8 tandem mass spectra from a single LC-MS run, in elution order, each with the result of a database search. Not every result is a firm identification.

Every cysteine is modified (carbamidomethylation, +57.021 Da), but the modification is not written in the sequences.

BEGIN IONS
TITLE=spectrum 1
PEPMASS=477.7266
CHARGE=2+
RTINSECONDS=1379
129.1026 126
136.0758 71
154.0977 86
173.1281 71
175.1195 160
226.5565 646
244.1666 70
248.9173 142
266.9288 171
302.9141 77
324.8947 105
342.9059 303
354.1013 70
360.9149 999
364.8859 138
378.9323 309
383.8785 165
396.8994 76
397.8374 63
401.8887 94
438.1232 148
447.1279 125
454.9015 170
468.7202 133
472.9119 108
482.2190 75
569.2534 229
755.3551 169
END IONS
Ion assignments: 175.1195 = y1, 482.2190 = y3, 569.2534 = y4, 755.3551 = y6, 468.7202 = precursor-H2O 2+
Proposed sequence: QASVSFCR, 85%
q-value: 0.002 | Measured neutral mass: 953.439 Da

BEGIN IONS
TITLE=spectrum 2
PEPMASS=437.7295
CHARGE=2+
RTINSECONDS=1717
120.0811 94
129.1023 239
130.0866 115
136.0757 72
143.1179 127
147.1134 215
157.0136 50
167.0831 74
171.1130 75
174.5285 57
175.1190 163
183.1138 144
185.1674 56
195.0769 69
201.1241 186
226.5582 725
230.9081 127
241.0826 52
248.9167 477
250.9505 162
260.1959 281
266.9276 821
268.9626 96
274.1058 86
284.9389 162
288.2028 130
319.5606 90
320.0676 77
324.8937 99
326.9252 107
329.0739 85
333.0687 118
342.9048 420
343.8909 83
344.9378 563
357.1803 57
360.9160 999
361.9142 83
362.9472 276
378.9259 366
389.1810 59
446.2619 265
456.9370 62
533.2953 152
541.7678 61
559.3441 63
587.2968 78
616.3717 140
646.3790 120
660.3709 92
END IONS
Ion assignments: 147.1134 = y1, 260.1959 = y2, 446.2619 = y4, 559.3441 = y5, 616.3717 = y6, 129.1023 = y1-H2O, 130.0866 = y1-NH3, 241.0826 = b2-H2O
Proposed sequence: EEGLADIK, 90%
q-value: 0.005 | Measured neutral mass: 873.444 Da

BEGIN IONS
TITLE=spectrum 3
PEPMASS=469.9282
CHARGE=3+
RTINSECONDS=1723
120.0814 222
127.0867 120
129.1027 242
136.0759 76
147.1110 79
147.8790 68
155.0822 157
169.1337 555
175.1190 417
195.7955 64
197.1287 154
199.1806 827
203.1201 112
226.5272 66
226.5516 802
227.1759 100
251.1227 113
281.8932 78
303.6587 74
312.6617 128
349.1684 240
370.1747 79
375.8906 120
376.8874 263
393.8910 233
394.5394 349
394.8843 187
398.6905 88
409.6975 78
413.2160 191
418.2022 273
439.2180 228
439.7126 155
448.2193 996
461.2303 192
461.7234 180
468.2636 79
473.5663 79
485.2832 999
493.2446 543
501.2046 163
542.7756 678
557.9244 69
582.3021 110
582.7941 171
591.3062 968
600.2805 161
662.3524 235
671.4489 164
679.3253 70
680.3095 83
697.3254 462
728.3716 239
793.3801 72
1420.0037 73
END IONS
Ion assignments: 175.1190 = y1, 485.2832 = y4, 493.2446 = y9 2+, 542.7756 = y10 2+, 591.3062 = y11 2+, 394.5394 = y11 3+, 227.1759 = b2, 582.3021 = y5-H2O, 697.3254 = y6-H2O, 349.1684 = y6-H2O 2+, 582.7941 = y11-NH3 2+, 199.1806 = a2, 169.1337 = int(PV-CO), 197.1287 = int(PV)
Proposed sequence: LIPVGGRDDPVNR, 90%
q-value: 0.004 | Measured neutral mass: 1406.763 Da

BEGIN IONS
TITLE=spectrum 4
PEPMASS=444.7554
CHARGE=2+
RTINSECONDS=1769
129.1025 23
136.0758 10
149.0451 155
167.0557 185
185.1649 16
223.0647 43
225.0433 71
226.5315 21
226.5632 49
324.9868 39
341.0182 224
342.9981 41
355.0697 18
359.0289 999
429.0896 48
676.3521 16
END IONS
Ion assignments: 676.3521 = y6, 129.1025 = y1-H2O, 185.1649 = a2
Proposed sequence: LVEAETVK, 60%
Measured neutral mass: 887.496 Da

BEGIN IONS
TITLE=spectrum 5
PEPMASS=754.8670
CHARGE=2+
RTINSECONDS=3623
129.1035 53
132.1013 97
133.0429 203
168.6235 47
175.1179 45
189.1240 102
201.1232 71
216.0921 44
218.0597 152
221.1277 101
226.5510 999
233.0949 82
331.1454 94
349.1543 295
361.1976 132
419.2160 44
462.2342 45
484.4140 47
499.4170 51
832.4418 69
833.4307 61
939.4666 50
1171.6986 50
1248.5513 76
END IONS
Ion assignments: 132.1013 = y1, 189.1240 = y2, 349.1543 = y3, 201.1232 = b2, 331.1454 = y3-H2O, 133.0429 = imm. C(cam)
Proposed sequence: VTATATQVDSSVCGL, 85%
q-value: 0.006 | Measured neutral mass: 1507.719 Da

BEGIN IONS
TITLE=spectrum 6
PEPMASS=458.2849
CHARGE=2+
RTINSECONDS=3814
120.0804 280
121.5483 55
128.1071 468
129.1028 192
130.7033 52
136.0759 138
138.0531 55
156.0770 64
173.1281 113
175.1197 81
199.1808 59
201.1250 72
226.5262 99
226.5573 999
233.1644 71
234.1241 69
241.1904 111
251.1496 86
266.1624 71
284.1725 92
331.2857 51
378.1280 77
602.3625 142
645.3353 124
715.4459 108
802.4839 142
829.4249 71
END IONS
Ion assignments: 175.1197 = y1, 602.3625 = y5, 715.4459 = y6, 802.4839 = y7, 201.1250 = b2, 173.1281 = a2
Proposed sequence: LSLSLNLR, 75%; else TVLSVAVAR, 10%
More than one peptide fits the precursor and some of the fragments.
Measured neutral mass: 914.555 Da

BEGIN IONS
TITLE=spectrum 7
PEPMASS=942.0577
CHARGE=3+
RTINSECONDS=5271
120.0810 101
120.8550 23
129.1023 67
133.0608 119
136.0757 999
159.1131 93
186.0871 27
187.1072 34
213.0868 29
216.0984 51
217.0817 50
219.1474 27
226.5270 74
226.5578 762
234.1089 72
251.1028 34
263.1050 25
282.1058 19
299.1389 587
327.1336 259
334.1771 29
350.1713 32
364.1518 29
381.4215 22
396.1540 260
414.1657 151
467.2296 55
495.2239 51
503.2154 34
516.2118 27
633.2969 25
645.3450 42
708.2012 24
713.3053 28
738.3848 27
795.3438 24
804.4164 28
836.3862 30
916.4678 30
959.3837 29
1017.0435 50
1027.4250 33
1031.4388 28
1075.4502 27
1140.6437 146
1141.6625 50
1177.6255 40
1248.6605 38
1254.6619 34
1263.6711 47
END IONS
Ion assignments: none made
Proposed sequence: no confident match
Measured neutral mass: 2823.151 Da

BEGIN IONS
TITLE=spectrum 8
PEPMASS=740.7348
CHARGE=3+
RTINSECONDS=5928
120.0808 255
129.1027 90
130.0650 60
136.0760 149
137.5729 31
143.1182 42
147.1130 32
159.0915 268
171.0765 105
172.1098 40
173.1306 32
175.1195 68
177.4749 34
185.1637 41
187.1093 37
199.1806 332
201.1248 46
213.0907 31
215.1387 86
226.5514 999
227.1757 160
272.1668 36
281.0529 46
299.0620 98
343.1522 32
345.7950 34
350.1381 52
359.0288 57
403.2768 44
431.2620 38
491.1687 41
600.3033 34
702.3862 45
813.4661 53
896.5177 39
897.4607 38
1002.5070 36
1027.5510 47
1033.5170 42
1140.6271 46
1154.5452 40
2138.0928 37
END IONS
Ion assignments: 175.1195 = y1, 272.1668 = y2, 813.4661 = y8, 1027.5510 = y10, 1140.6271 = y11, 896.5177 = y16 2+, 215.1387 = a2, 136.0760 = imm. Y
Proposed sequence: ELADYIIYVIDVAGGDKIPR, 70%
Measured neutral mass: 2219.183 Da

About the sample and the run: In terms of species, the sample is from Fomitopsis pinicola. Protein cleavage by trypsin. The peptides were measured on Orbitrap Exploris 480.